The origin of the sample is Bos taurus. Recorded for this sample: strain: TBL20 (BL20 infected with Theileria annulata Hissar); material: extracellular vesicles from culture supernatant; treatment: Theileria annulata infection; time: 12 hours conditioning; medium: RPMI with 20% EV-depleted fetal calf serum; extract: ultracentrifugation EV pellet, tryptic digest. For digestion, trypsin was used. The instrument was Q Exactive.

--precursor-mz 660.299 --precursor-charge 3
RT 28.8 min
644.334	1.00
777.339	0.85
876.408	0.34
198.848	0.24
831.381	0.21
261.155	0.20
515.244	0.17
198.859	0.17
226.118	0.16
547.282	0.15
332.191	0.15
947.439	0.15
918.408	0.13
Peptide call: KQEEFDVANNC(cam)PSQANK
ID confidence: near certain, 99%
Other possibilities: none
Modified residues: carbamidomethylation on C11
Chemical formula: C81H127N25O31S
Calculated mass: 1977.8851 Da
Share of listed intensity explained: 80%
Bond coverage: 9 of 16
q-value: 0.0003
From protein: Tripeptidyl-peptidase 2 (TPP2, A5PK39)
Position in protein: 152-168
Species: Bos taurus
Peak labels: y2 at 261.155, y3 at 332.191, b4 at 515.244, y5 at 547.282, y6 at 644.334, b6 at 777.339, b7 at 876.408, y8 at 918.408, b8 at 947.439